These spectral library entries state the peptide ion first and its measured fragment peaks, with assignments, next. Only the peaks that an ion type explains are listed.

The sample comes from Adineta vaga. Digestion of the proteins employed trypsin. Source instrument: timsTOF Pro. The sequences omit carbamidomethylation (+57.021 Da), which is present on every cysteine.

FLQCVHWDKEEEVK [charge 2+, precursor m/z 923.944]
389.217; I=1 b3+,
549.247; I=1 b4+,
761.409; I=1 y6+,
785.372; I=5 b6+,
793.872; I=2 y12++,
801.360; I=2 b12++,
876.432; I=1 y7+,
1062.512; I=2 y8+,
1086.490; I=2 b8+,
1199.571; I=3 y9+,
1586.731; I=3 y12+,
1700.767; I=5 b13+,
1846.881; I=100 parent+
Confidence: 99%

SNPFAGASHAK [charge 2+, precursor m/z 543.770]
202.081; I=1 b2+,
217.134; I=7 int PF-CO,
245.129; I=4 int PF,
282.108; I=3 b3-NH3+,
296.135; I=3 int ASH,
299.135; I=2 b3+,
316.166; I=5 int PFA,
353.156; I=4 int GASH,
355.210; I=9 y3+,
373.187; I=1 int PFAG,
429.178; I=3 b4-NH3+,
442.243; I=8 y4+,
500.217; I=1 b5-NH3+,
513.279; I=5 y5+,
531.258; I=4 int PFAGAS,
552.289; I=3 y6-H2O+,
570.300; I=46 y6+,
623.327; I=5 y7-H2O+,
641.337; I=100 y7+,
770.393; I=4 y8-H2O+,
788.406; I=64 y8+,
867.447; I=6 y9-H2O+,
885.460; I=81 y9+,
982.475; I=1 y10-NH3+
Confidence: 99%

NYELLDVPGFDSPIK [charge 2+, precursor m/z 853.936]
278.109; I=12 b2+,
407.155; I=34 b3+,
471.244; I=7 int ELLD,
503.221; I=10 b4-NH3+,
520.242; I=39 b4+,
633.321; I=23 b5+,
730.338; I=6 b6-H2O+,
748.350; I=16 b6+,
763.396; I=9 y7+,
830.401; I=12 b7-NH3+,
847.420; I=16 b7+,
860.450; I=100 y8+,
1074.551; I=15 y10+,
1075.560; I=20 y10+ M+1,
1187.634; I=42 y11+
Confidence: 99%

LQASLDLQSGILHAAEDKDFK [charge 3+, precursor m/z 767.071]
242.150; I=7 b2+,
294.182; I=4 y2+,
313.187; I=5 b3+,
382.210; I=3 b4-H2O+,
387.189; I=3 int ASLD,
400.221; I=2 b4+,
409.210; I=3 y3+,
495.292; I=2 b5-H2O+,
537.305; I=6 y4+,
628.331; I=4 b6+,
652.332; I=3 y5+,
836.440; I=9 y15++,
852.412; I=6 y7+,
923.449; I=6 y8+,
994.513; I=20 b19-H2O++,
1003.512; I=2 b19++,
1060.508; I=12 y9+,
1173.591; I=4 y10+,
1343.695; I=4 y12+,
1430.726; I=13 y13+,
1540.766; I=7 y14-H2O+,
1558.786; I=8 y14+,
1671.873; I=13 y15+,
1786.899; I=29 y16+,
1881.968; I=2 y17-H2O+,
1899.983; I=15 y17+,
1969.005; I=4 y18-H2O+,
1987.015; I=35 y18+,
2006.021; I=3 b19+,
2040.036; I=11 y19-H2O+,
2058.052; I=100 y19+,
2168.094; I=30 y20-H2O+,
2186.105; I=12 y20+
Confidence: 99%